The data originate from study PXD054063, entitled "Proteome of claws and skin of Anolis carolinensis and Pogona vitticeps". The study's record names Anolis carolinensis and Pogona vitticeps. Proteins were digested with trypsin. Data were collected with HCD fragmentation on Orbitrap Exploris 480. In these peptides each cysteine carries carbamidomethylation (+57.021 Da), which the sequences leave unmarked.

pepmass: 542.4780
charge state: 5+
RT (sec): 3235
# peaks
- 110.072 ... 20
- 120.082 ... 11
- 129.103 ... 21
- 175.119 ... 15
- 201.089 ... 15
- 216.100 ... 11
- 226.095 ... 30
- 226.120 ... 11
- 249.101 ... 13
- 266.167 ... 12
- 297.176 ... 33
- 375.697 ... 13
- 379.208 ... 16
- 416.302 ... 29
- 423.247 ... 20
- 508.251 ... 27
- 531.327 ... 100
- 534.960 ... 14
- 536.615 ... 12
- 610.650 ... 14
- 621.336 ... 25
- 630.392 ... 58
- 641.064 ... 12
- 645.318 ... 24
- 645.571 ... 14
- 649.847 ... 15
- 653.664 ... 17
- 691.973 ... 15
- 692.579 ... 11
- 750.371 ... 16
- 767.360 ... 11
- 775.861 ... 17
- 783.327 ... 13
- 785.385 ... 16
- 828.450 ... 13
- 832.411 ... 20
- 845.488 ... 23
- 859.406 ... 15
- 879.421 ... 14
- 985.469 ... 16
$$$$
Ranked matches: {"IQHELEEAEERADIAESQVN[+0.9840]KLR": "probable"}
Modifications: deamidation on N20 | Formula: C113H186N34O43 | Monoisotopic mass: 2707.3413 Da | Matched intensity: 64% | Bond coverage: 12 of 22 | Neutral mass: 2707.354 Da | Order taken from the database: I1-H3, A8-D13, A15-E16, S17-Q18, K21-L22
Peak assignments:
531.33	y4
630.39	y5
416.30	y3
508.25	b4
621.34	b5
845.49	y7
832.41	b14 2+
110.07	immonium H
423.25	y7 2+
775.86	b13 2+
653.66	y17 3+
379.21	b3
750.37	b6
175.12	y1
201.09	EA internal
859.41	b15-NH3 2+
610.65	y16 3+
879.42	b7
375.70	b6 2+
828.45	y7-NH3
266.17	y4 2+
216.10	SQ internal